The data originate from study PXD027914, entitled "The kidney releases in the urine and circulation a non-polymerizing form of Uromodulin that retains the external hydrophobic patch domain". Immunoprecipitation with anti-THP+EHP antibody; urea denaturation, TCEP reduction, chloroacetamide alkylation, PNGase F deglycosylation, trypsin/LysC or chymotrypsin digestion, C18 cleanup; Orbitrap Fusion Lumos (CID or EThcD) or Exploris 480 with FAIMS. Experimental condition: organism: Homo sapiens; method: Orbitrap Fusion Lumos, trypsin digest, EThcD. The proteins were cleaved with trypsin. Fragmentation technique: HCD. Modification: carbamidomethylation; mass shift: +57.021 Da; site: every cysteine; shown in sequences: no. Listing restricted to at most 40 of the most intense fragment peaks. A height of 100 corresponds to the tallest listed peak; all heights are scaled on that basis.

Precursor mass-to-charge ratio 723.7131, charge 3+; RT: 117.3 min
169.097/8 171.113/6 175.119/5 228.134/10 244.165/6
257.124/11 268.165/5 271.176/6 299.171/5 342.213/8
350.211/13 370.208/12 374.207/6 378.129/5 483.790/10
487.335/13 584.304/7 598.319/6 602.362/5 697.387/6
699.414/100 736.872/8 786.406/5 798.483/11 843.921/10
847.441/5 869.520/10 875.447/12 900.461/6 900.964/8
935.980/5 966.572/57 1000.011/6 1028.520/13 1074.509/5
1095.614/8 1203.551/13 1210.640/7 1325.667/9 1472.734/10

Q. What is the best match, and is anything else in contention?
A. IGGAALDVFDDEPAVPDALKR - confident

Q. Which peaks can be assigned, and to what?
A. 175.119 [y1]; 487.335 [y4]; 602.362 [y5]; 699.414 [y6]; 350.211 [y6++]; 798.483 [y7]; 869.520 [y8]; 966.572 [y9]; 483.790 [y9++]; 1095.614 [y10]; 1210.640 [y11]; 1325.667 [y12]; 1472.734 [y13]; 736.872 [y13++]; 786.406 [y14++]; 843.921 [y15++]; 900.461 [y16++]; 935.980 [y17++]; 1000.011 [y19++]; 1028.520 [y20++]; 171.113 [b2]; 228.134 [b3]; 299.171 [b4]; 370.208 [b5]; 598.319 [b7]; 697.387 [b8]; 1074.509 [b11]; 1203.551 [b12]; 271.176 [a4]; 342.213 [a5]; 169.097 [int. PA]; 257.124 [int. GGAA]; 268.165 [int. PAV]; 378.129 [int. FDD]; 900.964 [y16++ isotope]

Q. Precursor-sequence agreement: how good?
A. With a calculated m/z of 723.7111, the error comes to +2.8 ppm.

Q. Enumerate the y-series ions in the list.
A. y1, y4, y5, y6, y7, y8, y9, y10, y11, y12, y13, y14, y15, y16, y17, y19 and y20.

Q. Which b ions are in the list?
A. b2, b3, b4, b5, b7, b8, b11 and b12.

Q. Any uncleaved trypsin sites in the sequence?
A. 1 (after K20).